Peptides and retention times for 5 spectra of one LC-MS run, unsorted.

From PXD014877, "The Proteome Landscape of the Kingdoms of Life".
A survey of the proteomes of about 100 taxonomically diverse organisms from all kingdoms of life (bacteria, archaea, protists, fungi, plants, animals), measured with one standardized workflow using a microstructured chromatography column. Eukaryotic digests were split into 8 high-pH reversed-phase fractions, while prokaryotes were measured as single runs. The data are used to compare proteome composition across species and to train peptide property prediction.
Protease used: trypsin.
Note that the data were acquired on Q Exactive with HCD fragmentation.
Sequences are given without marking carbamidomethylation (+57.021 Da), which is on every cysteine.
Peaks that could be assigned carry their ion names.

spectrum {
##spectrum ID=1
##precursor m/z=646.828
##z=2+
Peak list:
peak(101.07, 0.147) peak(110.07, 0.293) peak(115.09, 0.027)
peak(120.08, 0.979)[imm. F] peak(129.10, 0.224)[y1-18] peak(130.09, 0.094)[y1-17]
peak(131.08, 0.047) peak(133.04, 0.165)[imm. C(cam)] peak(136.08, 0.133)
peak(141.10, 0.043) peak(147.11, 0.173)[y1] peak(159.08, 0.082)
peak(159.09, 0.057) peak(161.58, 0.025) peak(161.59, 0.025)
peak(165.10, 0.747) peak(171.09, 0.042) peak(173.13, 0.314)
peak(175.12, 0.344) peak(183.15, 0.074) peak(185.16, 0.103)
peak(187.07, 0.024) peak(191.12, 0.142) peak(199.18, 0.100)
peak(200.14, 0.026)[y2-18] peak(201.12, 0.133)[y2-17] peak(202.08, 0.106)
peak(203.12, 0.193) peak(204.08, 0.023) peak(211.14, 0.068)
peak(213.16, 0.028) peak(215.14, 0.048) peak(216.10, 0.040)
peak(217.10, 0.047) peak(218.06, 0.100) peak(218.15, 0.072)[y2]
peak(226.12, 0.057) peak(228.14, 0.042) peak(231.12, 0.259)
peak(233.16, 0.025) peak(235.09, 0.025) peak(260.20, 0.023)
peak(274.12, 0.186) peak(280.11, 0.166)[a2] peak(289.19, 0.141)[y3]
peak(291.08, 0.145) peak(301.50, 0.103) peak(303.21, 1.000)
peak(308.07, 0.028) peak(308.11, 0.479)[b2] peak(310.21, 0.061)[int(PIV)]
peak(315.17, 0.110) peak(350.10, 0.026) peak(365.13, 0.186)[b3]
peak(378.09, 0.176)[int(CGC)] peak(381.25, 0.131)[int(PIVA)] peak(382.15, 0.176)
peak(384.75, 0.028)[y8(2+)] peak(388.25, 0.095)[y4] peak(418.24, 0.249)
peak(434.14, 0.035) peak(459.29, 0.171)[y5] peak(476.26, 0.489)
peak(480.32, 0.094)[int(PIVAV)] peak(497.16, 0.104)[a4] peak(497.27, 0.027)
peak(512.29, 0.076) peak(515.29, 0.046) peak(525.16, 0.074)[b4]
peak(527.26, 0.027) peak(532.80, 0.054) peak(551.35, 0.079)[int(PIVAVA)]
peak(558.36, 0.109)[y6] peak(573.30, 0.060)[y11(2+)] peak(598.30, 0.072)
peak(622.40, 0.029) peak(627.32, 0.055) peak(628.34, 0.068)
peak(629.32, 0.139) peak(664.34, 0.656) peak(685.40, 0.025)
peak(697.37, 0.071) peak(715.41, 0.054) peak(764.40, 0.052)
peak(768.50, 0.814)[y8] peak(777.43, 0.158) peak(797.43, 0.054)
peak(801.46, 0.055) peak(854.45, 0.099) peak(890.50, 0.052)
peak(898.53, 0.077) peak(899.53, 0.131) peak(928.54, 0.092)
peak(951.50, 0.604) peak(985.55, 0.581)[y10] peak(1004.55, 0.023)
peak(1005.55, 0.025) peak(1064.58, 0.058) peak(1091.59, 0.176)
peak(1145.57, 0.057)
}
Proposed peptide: FCGCPIVAVAAK
Conf.: high, 99%
Elution time: 103.5 minutes

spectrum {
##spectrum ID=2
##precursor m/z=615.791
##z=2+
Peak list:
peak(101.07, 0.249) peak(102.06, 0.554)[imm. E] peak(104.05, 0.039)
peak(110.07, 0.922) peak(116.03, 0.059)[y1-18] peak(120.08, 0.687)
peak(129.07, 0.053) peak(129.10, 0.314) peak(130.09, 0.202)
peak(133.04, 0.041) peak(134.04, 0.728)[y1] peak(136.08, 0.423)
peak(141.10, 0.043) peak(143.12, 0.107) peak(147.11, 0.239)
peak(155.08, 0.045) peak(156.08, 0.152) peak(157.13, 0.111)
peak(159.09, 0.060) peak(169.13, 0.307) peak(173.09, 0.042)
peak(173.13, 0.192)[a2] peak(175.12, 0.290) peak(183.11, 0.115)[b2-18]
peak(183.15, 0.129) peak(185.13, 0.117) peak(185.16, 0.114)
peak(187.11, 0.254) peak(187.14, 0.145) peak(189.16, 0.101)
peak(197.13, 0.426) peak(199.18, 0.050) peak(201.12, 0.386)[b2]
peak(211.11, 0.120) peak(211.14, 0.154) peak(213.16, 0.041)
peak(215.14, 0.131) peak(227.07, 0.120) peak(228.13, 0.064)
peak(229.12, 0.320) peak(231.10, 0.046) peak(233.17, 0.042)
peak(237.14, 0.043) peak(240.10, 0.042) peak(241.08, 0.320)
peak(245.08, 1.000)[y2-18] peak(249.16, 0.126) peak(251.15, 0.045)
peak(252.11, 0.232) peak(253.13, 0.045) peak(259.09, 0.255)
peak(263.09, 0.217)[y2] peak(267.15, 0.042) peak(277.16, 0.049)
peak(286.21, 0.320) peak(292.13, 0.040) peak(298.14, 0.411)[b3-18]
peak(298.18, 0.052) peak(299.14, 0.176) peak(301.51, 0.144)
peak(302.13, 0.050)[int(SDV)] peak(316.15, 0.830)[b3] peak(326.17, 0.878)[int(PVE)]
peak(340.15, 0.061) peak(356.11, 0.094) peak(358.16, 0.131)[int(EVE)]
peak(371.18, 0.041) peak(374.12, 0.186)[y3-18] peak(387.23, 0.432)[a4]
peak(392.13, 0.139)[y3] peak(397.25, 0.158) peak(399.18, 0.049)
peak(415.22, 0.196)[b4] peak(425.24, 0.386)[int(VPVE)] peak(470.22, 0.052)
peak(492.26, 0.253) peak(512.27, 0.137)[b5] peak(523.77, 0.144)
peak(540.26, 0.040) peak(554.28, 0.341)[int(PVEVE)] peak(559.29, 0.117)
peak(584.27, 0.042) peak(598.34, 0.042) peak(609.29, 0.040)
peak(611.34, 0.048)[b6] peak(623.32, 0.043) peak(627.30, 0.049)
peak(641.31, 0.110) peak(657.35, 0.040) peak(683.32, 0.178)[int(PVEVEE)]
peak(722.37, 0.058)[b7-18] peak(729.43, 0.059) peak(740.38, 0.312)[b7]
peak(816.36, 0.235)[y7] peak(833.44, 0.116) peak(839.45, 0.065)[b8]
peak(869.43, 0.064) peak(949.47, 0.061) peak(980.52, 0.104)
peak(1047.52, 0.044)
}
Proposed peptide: LSDVPVEVEED
Conf.: high, 99%
Elution time: 100.3 minutes

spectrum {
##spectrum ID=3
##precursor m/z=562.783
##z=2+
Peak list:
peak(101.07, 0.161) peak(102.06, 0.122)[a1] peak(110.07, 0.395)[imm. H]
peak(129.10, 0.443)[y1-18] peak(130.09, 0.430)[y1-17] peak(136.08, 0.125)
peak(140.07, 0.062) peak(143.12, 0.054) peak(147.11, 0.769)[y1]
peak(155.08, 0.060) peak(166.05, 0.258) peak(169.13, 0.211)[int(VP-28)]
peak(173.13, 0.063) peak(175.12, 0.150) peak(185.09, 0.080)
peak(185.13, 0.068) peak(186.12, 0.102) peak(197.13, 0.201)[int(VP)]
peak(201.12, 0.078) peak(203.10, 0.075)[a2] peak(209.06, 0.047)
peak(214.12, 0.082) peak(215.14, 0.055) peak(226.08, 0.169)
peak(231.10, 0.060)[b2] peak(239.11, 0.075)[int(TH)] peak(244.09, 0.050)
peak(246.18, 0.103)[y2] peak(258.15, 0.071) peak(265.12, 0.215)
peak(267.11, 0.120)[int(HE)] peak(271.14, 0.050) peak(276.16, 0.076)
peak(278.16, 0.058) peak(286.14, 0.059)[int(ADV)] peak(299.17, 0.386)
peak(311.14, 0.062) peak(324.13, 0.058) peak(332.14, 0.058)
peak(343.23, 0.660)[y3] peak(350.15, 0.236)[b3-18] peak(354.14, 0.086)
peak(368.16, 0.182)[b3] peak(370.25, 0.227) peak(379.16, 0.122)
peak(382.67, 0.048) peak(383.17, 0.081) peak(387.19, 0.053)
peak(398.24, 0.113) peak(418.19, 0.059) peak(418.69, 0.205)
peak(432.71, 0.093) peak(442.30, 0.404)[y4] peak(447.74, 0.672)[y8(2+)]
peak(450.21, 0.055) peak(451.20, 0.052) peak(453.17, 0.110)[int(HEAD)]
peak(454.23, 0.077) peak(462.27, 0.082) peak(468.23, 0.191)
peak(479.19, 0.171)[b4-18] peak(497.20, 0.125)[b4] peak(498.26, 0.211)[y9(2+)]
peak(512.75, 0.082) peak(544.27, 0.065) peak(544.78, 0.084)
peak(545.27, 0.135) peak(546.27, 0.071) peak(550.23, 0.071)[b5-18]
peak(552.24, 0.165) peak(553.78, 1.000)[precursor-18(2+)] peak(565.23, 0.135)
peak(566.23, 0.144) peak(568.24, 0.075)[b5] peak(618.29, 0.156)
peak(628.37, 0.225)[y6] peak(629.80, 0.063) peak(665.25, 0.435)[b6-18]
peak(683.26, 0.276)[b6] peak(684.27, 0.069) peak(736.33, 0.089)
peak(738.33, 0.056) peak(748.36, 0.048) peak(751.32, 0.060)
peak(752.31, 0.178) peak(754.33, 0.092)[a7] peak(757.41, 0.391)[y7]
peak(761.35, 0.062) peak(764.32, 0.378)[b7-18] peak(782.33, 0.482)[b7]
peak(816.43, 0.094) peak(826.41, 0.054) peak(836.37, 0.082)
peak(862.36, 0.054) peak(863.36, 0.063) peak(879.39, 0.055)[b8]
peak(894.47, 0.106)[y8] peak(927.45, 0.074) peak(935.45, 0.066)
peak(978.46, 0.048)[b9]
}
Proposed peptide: ETHEADVPVK
Conf.: high, 99%
Elution time: 34.9 minutes

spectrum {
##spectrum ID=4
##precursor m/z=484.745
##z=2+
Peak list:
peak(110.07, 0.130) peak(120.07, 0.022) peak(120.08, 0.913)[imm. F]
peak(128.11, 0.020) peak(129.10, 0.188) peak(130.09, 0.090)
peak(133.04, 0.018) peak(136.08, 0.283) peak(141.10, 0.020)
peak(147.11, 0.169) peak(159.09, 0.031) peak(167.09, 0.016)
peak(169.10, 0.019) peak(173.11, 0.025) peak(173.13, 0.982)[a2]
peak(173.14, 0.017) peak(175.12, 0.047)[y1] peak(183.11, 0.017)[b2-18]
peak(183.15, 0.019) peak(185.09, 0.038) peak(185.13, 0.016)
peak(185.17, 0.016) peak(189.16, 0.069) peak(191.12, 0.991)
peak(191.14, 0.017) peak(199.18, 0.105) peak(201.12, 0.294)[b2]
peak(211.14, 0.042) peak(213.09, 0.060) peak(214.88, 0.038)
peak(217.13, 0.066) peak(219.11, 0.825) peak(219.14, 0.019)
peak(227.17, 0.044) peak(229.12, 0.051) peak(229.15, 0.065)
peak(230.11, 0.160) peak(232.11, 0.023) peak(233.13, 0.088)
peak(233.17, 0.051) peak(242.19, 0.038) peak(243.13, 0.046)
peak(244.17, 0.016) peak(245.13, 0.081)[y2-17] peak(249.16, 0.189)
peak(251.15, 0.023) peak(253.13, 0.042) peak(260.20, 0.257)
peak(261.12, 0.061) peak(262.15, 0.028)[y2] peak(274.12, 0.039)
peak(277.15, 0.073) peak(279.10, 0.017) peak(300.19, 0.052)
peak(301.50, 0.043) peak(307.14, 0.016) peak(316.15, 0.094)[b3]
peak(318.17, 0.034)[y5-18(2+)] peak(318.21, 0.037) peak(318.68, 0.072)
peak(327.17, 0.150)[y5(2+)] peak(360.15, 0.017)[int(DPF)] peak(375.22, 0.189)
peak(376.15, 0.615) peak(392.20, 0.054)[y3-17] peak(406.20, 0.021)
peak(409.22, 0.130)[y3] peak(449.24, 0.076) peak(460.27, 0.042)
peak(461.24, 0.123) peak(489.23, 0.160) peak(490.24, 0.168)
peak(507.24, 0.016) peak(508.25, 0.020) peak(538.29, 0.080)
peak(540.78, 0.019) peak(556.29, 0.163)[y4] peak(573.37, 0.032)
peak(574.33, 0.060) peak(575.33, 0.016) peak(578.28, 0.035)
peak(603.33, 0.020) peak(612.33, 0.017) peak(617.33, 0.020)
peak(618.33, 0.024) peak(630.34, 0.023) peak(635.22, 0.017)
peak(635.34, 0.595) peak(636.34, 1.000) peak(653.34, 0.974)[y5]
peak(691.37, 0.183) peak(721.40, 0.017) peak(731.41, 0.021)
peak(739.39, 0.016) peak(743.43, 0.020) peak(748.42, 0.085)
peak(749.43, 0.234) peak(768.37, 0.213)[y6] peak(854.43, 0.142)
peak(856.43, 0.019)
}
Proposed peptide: SLDPFFSR
Conf.: high, 99%
Elution time: 116.9 minutes

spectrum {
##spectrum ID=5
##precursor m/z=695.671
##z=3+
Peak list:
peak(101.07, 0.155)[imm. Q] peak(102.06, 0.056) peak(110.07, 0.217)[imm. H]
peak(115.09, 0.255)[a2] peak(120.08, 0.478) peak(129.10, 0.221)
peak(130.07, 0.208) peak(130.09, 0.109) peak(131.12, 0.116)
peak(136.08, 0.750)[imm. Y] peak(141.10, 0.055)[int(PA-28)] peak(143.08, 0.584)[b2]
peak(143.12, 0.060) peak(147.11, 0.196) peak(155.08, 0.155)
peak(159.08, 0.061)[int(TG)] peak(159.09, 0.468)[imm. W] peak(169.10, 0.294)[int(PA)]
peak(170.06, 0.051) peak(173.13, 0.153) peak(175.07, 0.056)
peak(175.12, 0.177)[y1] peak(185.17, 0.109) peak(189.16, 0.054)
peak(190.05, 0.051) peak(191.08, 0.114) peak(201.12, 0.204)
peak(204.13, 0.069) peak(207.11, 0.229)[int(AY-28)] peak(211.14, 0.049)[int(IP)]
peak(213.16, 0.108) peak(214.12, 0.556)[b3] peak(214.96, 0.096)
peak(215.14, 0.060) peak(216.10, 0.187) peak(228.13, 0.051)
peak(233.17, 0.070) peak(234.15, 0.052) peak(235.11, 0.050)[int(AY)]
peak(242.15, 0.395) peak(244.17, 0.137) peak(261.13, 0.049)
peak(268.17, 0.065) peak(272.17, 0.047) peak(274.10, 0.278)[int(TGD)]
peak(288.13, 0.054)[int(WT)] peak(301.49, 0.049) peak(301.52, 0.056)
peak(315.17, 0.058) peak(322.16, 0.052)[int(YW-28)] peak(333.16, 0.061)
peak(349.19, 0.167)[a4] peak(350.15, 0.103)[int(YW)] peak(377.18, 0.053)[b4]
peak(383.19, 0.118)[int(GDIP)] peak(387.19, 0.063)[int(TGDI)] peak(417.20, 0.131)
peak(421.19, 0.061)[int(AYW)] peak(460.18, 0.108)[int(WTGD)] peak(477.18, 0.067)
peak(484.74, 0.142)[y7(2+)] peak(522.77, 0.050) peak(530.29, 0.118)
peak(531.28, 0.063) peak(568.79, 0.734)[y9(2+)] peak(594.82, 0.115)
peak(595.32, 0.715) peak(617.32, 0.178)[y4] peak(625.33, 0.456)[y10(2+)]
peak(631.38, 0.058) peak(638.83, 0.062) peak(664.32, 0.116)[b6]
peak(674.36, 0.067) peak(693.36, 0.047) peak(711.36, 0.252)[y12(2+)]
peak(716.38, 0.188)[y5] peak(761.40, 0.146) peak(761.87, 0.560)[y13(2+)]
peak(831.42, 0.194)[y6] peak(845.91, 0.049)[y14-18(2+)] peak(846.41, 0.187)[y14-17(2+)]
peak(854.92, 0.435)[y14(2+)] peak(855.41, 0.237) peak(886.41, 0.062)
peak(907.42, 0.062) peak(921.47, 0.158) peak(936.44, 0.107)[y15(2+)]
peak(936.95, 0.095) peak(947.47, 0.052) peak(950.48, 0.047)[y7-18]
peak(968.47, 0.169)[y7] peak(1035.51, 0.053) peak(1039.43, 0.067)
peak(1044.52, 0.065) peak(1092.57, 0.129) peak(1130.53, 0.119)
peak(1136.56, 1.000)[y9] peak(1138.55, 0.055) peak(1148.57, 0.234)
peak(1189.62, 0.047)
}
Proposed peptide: AAAYWTGDIPAHDVWQQR
Conf.: high, 99%
Elution time: 128.7 minutes